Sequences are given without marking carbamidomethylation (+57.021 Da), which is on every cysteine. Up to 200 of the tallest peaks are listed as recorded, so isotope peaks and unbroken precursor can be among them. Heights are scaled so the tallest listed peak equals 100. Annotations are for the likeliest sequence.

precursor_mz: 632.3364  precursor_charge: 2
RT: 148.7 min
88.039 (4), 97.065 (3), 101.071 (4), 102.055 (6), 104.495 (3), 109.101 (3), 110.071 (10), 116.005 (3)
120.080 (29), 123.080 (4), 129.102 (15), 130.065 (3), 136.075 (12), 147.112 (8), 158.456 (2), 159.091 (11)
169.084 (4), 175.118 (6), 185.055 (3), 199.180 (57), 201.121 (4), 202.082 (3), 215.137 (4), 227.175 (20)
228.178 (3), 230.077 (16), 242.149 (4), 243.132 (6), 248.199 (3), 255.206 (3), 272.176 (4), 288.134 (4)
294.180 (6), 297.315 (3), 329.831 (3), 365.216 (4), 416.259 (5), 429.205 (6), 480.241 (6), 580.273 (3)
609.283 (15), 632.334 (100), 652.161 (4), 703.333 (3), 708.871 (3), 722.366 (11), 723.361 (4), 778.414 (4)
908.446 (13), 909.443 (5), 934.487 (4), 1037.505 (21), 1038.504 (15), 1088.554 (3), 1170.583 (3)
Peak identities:
  147.112 y1
  294.180 y2
  365.216 y3
  480.241 y4
  609.283 y5
  722.366 y6
  908.446 y7
  227.175 b2
  129.102 y1-H2O
  199.180 a2
  632.334 p^2
  215.137 internal LE-CO
  243.132 internal LE
  88.039 imm D
  102.055 imm E
  120.080 imm F
  159.091 imm W
  228.178 b2 M+1
  909.443 y7 M+1
Peptide: LLEWLEDAFK
Estimated confidence: high
Modified residues: none | Formula: C61H90N12O17 | Explained intensity: 64% | Bonds covered: 8 of 9 | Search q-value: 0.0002 | Source protein: USP25 (MEDL_41795, A0A8S3T5Y5) | Residues whose order the peaks leave open: none

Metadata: In terms of species, the sample is from Mytilus edulis. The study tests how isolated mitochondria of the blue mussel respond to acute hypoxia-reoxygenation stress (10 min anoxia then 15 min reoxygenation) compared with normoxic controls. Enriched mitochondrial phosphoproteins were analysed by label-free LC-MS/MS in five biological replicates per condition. Enzymatic digestion was performed using trypsin. Which instrument? Q Exactive.